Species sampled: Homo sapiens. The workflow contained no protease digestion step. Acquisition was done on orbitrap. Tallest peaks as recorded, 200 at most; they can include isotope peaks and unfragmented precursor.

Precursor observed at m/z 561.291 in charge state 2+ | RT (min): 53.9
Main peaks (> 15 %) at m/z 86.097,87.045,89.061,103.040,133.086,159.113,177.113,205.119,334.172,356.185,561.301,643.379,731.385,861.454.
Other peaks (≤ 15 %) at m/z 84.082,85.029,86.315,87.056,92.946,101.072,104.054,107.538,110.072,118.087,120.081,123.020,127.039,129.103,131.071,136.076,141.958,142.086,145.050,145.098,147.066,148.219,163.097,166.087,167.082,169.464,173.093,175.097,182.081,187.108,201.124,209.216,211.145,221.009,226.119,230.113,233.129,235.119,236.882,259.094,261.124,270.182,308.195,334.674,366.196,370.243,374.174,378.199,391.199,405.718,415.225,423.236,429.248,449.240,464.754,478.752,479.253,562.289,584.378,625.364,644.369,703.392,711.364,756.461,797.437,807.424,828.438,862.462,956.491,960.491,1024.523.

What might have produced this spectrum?
PYVRNTPQF (prob. 99%)

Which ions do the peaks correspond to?
y1 +F 166.087, y3 +PQ 391.199, y7 861.454, y8 +Y 1024.523, b2 +PY 261.124, b6 731.385, b6++ 366.196, b7 +P 828.438, b8 +Q 956.491, b8++ 478.752, y3-NH3 374.174, b7-H2O++ 405.718, a2 233.129, a6 703.392, imm. N 87.056, imm. Q 101.072, imm. F 120.081, imm. Y 136.076, y7 isotope 862.462

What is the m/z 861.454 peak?
Ion: y7. m/z: 861.454. Corresponds to the last 7 residues (VRNTPQF), charge 1+.

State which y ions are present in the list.
y1, y3, y7 and y8.

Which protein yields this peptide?
Mitogen-activated protein kinase kinase kinase 14 (MAP3K14, Q99558), residues 188 to 196.